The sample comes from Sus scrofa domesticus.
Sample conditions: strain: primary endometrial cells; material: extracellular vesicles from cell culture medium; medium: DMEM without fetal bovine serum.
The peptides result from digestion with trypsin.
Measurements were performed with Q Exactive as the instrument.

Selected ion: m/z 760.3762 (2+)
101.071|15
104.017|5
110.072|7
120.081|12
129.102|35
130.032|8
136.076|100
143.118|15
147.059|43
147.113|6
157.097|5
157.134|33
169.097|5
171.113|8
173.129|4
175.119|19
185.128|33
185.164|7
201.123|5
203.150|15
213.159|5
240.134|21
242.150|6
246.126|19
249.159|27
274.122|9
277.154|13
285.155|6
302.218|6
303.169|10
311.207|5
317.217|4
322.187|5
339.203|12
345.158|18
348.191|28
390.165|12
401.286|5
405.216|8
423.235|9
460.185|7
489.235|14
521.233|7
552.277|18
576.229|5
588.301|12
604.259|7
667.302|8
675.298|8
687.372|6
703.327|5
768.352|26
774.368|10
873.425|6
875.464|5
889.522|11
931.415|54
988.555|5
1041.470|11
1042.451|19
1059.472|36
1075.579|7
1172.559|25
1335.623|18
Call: AIYLQYTDETFR - 0.99
PTMs: none; Molecular formula: C70H102N16O22; Monoisotopic mass: 1518.7355 Da; Explained intensity: 57%; Bond coverage: 10 of 11; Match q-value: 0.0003
Explained peaks: {"imm(Y)": 136.076, "y7": 931.415, "y8": 1059.472, "a2": 157.134, "b2": 185.128, "b3": 348.191, "IY-CO internal": 249.159, "y6": 768.352, "y9": 1172.559, "y1": 175.119, "y8-NH3": 1042.451, "y10": 1335.623, "y4": 552.277, "imm(Q)": 101.071, "IY internal": 277.154, "imm(F)": 120.081, "y8-H2O": 1041.470, "y3": 423.235, "y5": 667.302, "YLQ internal": 405.216, "y8-H2O++": 521.233, "LQ internal": 242.150, "y2": 322.187}